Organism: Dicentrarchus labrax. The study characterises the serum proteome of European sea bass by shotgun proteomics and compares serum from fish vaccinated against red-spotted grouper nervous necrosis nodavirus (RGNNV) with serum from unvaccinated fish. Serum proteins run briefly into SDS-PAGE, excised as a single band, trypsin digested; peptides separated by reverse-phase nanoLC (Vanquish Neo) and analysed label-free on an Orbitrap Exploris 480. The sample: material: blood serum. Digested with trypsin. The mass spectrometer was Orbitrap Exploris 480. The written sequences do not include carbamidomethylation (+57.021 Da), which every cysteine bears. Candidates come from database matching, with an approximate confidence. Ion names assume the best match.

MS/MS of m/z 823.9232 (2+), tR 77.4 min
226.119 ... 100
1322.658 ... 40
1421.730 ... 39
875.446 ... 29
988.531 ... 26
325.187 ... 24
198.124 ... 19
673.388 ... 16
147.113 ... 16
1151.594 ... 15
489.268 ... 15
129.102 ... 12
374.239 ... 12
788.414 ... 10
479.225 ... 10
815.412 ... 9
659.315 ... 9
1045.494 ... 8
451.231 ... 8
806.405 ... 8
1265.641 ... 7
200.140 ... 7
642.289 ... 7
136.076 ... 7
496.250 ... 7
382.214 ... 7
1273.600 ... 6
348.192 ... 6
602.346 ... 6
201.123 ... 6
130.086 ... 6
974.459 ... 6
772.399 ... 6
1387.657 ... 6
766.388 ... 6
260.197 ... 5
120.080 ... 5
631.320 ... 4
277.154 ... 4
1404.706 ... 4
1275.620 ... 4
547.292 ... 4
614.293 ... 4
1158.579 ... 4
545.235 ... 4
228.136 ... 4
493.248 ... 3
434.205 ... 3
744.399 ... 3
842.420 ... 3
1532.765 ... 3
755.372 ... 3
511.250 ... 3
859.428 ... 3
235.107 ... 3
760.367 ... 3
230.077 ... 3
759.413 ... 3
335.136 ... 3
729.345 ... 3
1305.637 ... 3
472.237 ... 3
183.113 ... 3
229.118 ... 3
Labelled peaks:
- y1 +K, 147.113
- y2 +I, 260.197
- y3 +N, 374.239
- y4 +D, 489.268
- y5 +I, 602.346
- y6 +A, 673.388
- y7 +D, 788.414
- y8 +S, 875.446
- y9 +L, 988.531
- y10 +Y, 1151.594
- y11 +N, 1265.641
- y12 +G, 1322.658
- y13 +V, 1421.730
- b2 +PQ, 226.119
- b3 +V, 325.187
- b5 +GN, 496.250
- b6 +Y, 659.315
- b7 +L, 772.399
- b8 +S, 859.428
- b9 +D, 974.459
- b10 +A, 1045.494
- b11 +I, 1158.579
- b12 +D, 1273.600
- b13 +N, 1387.657
- y1-18, 129.102
- y1-17, 130.086
- y4-17, 472.237
- y12-17, 1305.637
- y13-17, 1404.706
- y14-17, 1532.765
- y14-18^2, 766.388
- b5-17, 479.225
- b6-17, 642.289
- b7-17, 755.372
- a2, 198.124
- a6, 631.320
- a7, 744.399
- parent-17^2, 815.412
- LS-18 internal, 183.113
- QV-28 internal, 200.140
- LS internal, 201.123
- QV internal, 228.136
- ID internal, 229.118
- DN internal, 230.077
- YL internal, 277.154
- GNY internal, 335.136
- VGNY internal, 434.205
- Y immonium, 136.076
Likeliest peptide: PQVGNYLSDAIDNIK (0.99)
Calculated monoisotopic mass: 1645.8312 Da; Share of listed intensity explained: 89%; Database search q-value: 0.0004; Source protein: Apolipoprotein A-II (apoa2, A0A8C4DAE6); Precursor neutral mass: 1645.832 Da